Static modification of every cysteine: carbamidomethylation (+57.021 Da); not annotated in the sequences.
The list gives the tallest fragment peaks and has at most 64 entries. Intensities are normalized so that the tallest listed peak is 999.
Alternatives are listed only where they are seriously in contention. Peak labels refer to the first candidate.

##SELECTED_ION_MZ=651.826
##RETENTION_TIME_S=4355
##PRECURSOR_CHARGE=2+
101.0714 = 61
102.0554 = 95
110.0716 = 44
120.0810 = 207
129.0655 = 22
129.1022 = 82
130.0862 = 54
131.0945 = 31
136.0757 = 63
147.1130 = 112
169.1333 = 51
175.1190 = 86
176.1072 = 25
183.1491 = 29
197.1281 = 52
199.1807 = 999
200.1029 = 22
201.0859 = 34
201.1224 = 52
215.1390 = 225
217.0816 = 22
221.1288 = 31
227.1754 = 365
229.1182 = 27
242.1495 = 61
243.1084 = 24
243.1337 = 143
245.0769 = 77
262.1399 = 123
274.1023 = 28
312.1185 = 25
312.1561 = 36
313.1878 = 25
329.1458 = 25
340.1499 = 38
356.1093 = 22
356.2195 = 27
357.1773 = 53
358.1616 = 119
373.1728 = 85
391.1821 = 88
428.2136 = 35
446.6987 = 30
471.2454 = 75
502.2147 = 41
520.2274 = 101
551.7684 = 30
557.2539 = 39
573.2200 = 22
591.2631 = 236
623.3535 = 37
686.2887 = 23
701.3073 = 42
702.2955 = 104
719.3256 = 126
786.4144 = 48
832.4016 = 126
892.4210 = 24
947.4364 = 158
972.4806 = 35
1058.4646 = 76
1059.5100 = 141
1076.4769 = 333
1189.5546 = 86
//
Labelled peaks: 147.1130 -> y1; 262.1399 -> y2; 391.1821 -> y3; 520.2274 -> y4; 591.2631 -> y5; 719.3256 -> y6; 832.4016 -> y7; 947.4364 -> y8; 1076.4769 -> y9; 1189.5546 -> y10; 227.1754 -> b2; 356.2195 -> b3; 471.2454 -> b4; 129.1022 -> y1-H2O; 130.0862 -> y1-NH3; 373.1728 -> y3-H2O; 502.2147 -> y4-H2O; 701.3073 -> y6-H2O; 702.2955 -> y6-NH3; 1058.4646 -> y9-H2O; 199.1807 -> a2; 200.1029 -> QA internal; 201.0859 -> AE internal; 201.1224 -> DI-CO internal; 215.1390 -> LE-CO internal; 217.0816 -> ED-CO internal; 229.1182 -> DI internal; 242.1495 -> IQ internal; 243.1337 -> LE internal; 245.0769 -> ED internal; 313.1878 -> IQA internal; 329.1458 -> QAE internal; 340.1499 -> LED-H2O internal; 357.1773 -> DIQ internal; 358.1616 -> LED internal; 428.2136 -> DIQA internal; 101.0714 -> Q immonium; 102.0554 -> E immonium
Leading candidate: LLEDIQAEEDK [confident, 99%]
Formula: C55H91N13O23 | Calculated mass: 1301.6351 Da | Backbone bonds with an ion: 10 of 10 | Protein match: MYOsin heavy chain structural genes (myo-5, Q21000) | Species: Caenorhabditis elegans | Precursor neutral mass: 1301.637 Da | Order not shown by the fragments: none

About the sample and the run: The study covers Caenorhabditis elegans and Homo sapiens. Proteins were digested with trypsin. Fragmentation was carried out by HCD, with Q Exactive HF as the instrument.